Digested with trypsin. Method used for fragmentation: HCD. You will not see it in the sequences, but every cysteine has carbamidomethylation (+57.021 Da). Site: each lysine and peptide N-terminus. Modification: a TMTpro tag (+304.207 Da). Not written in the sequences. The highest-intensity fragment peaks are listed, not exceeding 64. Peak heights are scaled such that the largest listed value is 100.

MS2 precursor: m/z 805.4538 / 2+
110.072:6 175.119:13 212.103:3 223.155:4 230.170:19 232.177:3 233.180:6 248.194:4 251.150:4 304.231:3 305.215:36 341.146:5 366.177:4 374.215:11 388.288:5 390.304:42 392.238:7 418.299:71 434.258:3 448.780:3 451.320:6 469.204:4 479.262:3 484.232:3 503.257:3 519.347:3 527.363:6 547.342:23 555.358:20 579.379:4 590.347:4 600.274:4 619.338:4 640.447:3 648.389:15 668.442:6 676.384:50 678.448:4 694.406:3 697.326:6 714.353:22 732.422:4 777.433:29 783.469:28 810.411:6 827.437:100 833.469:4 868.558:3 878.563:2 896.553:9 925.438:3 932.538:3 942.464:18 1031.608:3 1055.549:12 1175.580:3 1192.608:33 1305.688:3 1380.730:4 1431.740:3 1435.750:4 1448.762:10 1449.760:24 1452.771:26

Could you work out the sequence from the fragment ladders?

The precursor ion (m/z 805.4538, charge 2+) has a neutral mass of 1608.893 Da.

The y ladder begins at 19.018 (water plus a proton) and is read from the C-terminus:
y1 175.119: +156.101 = R
y3 374.215: +199.096 = a gap, perhaps A + Q
y4 503.257: +129.042 = E
y6 714.353: +211.096 = a gap, perhaps N + P
y7 827.437: +113.084 = L/I
y8 942.464: +115.027 = D
y9 1055.549: +113.085 = L/I
y10 1192.608: +137.059 = H
Taking the last y ion from MH+ leaves 417.29 = L/I with the terminal +304.21

b ladder from the N-terminus, baseline proton = 1.007:
b1 418.299: +417.292 = L/I with the terminal +304.21
b2 555.358: +137.059 = H
b3 668.442: +113.084 = L/I
b4 783.469: +115.027 = D
b5 896.553: +113.084 = L/I

Partial sequence: LHLDL{211.096}E{199.096}R. Mass does not tell L from I, so L stands for either.

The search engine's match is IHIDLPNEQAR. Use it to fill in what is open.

211.096: PN, 211.096 by calculation
199.096: QA, 199.096 by calculation
Peptide mass: 1608.891 Da (calculated).

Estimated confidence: confident
Peak annotations: 110.07 imm(H) | 175.12 y1 | 212.10 internal PN | 223.16 internal HI-CO | 251.15 internal HI | 305.22 cleaved tag | 341.15 internal PNE | 366.18 internal HID | 374.22 y3 | 390.30 a1 | 418.30 b1 | 448.78 b5++ | 469.20 internal PNEQ | 479.26 internal HIDL | 503.26 y4 | 527.36 a2 | 555.36 b2 | 600.27 y5-NH3 | 640.45 a3 | 668.44 b3 | 697.33 y6-NH3 | 714.35 y6 | 783.47 b4 | 810.41 y7-NH3 | 827.44 y7 | 868.56 a5 | 896.55 b5 | 925.44 y8-NH3 | 942.46 y8 | 1055.55 y9 | 1175.58 y10-NH3 | 1192.61 y10
Another precursor seems to contribute: ENALTVVQK (2+), giving 451.32 y1 | 579.38 y2 | 619.34 b3 | 678.45 y3 | 732.42 b4 | 833.47 b5 | 878.56 y5 | 932.54 b6 | 1031.61 b7